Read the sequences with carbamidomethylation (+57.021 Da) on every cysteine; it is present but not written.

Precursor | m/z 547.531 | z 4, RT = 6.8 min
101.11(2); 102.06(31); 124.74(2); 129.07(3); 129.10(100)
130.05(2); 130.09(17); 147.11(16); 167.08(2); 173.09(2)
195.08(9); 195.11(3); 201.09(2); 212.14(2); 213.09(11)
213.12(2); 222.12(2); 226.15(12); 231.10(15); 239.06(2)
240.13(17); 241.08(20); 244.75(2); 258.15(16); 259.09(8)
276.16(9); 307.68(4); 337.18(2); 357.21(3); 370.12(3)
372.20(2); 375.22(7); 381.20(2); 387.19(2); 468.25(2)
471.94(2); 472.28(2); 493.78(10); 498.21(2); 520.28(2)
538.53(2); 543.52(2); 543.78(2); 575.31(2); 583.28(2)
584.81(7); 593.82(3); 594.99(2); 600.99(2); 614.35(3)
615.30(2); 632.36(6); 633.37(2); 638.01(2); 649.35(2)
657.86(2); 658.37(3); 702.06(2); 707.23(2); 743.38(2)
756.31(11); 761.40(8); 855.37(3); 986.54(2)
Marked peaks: [(147.11, "y(1) +K"), (276.16, "y(2) +E"), (375.22, "y(3) +V"), (632.36, "y(5) +EK"), (761.40, "y(6) +E"), (381.20, "y(6)^2"), (986.54, "y(8) +PK"), (493.78, "y(8)^2"), (593.82, "y(10)^2 +EA"), (657.86, "y(11)^2 +K"), (471.94, "y(12)^3 +V"), (259.09, "b(2) +EE"), (129.10, "y(1)-H2O"), (130.09, "y(1)-NH3"), (258.15, "y(2)-H2O"), (357.21, "y(3)-H2O"), (614.35, "y(5)-H2O"), (307.68, "y(5)-H2O^2"), (743.38, "y(6)-H2O"), (372.20, "y(6)-H2O^2"), (520.28, "y(9)-H2O^2"), (584.81, "y(10)-H2O^2"), (649.35, "y(11)-NH3^2"), (241.08, "b(2)-H2O"), (370.12, "b(3)-H2O"), (756.31, "b(6)-H2O"), (855.37, "b(7)-H2O"), (102.06, "a(1)"), (231.10, "a(2)"), (173.09, "EA-CO internal"), (201.09, "EA internal"), (226.15, "PK internal"), (387.19, "EEK internal"), (101.11, "immonium K"), (472.28, "y(12)^3 iso1")]
Possible sequences:
1. EEEEKEVKEAPKEEKVEK (0.99)
Molecular formula: C93H155N23O37
Intensity explained: 79%
Protein: Neurofilament medium polypeptide (NEFM, P07197)
Residues: 703-720
Organism: Homo sapiens
Neutral mass: 2186.095 Da

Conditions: Organism of origin: Homo sapiens. Recorded for this sample: run type: fraction series; material: post-mortem brain tissue; clinical group: dementia; fraction: ERLIC fraction 11. The digesting enzyme was trypsin. The method of fragmentation was HCD.